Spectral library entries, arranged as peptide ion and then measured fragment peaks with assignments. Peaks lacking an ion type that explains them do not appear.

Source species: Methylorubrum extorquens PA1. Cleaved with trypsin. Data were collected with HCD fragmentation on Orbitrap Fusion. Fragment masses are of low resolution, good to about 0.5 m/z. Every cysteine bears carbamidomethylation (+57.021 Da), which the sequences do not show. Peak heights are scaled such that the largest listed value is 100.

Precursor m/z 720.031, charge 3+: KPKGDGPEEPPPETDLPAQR
175.14: 3 y1
469.80: 6 b9 2+
471.27: 11 y4
509.45: 10 b10-H2O 2+
513.73: 9 y9 2+
518.41: 27 b10 2+
562.28: 41 y10 2+
566.86: 16 b11 2+
584.45: 8 y5
585.31: 4 y5 iso1
611.02: 100 y11 2+
714.35: 8 p-H2O 3+
788.03: 7 b15 2+
809.55: 3 b8
844.53: 3 b16 2+
938.46: 31 b9
939.50: 13 b9 iso1
1026.57: 21 y9
1027.63: 7 y9 iso1
1035.67: 4 b10
1123.58: 12 y10
1124.58: 3 y10 iso1
Match confidence: 99%

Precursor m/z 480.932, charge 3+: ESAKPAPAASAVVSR
175.07: 29 y1
262.11: 27 y2
361.13: 82 y3
362.14: 10 y3 iso1
398.19: 10 b4-H2O
412.23: 16 b9 2+
416.12: 15 b4
429.17: 19 y9 2+
460.26: 100 y4
461.23: 32 y4 iso1
495.27: 17 b5-H2O
531.34: 57 y5
532.31: 9 y5 iso1
566.26: 86 b6-H2O
618.40: 75 y6
619.34: 13 y6 iso1
689.47: 43 y7
690.65: 10 y7 iso1
760.43: 19 y8
Match confidence: 98%